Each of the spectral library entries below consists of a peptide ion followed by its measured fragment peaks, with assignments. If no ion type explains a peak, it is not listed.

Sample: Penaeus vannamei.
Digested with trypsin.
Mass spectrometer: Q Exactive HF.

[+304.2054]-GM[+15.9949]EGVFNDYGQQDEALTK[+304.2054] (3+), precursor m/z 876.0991
1390.628(107) = b10
1333.605(168) = b9
1170.538(367) = b8
1106.539(196) = b8-64
1055.513(146) = b7
980.554(245) = y6
941.468(238) = b6
865.532(189) = y5
794.399(738) = b5
766.404(172) = a5
736.485(332) = y4
730.397(153) = b5-64
695.331(218) = b4
665.447(529) = y3
638.308(138) = b3
552.363(999) = y2
509.267(125) = b2
451.315(772) = y1
377.146(219) = int. FND
373.135(119) = int. QDE
362.229(151) = b1
355.123(117) = int. QDE-18
136.076(662) = Y immonium
101.072(168) = Q immonium
Match confidence: 0.99